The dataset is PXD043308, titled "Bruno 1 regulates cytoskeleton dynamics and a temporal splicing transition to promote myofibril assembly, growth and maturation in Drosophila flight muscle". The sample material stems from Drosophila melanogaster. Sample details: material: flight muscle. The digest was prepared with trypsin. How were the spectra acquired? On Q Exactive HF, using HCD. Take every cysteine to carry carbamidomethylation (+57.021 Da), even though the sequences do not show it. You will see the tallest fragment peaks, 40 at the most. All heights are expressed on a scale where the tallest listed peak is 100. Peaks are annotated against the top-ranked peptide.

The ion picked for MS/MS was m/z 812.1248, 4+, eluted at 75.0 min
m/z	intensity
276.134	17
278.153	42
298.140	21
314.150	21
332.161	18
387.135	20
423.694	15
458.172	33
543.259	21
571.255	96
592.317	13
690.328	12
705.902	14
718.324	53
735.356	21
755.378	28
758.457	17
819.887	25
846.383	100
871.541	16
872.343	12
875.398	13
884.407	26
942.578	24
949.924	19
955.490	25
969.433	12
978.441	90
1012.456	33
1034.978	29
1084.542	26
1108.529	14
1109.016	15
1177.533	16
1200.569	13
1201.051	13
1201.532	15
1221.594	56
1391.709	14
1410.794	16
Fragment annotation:
| m/z | ion |
|---|---|
| 278.15 | y2+ |
| 592.32 | y5+ |
| 755.38 | y6+ |
| 955.49 | y8+ |
| 1084.54 | y9+ |
| 1221.59 | y10+ |
| 1391.71 | y12+ |
| 819.89 | y14++ |
| 884.41 | y15++ |
| 949.92 | y16++ |
| 978.44 | y17++ |
| 1034.98 | y18++ |
| 690.33 | y18+++ |
| 1108.53 | y19++ |
| 1200.57 | y21++ |
| 387.14 | b3+ |
| 458.17 | b4+ |
| 571.26 | b5+ |
| 718.32 | b6+ |
| 846.38 | b7+ |
| 1177.53 | b10+ |
| 875.40 | y15-H2O++ |
| 969.43 | y17-H2O++ |
| 1012.46 | b9-H2O+ |
| 543.26 | a5+ |
| 276.13 | FQ internal |
| 298.14 | PEA internal |
| 314.15 | PSF-H2O internal |
| 332.16 | PSF internal |
Peptide: CPEALFQPSFLGMESCGIHETVYNSIMK
Confidence: confident, 98%
Modified residues: only the fixed ones
Chemical formula: C142H217N35O44S4
Calculated monoisotopic mass: 3244.4701 Da
Share of listed intensity explained: 84%
Cleavages seen: 18 of 27
Precursor neutral mass: 3244.470 Da
Residues the ladder does not order: C1-E3, P8-S9, S15-C16, G17-I18, T21-V22, N24-I26, M27-K28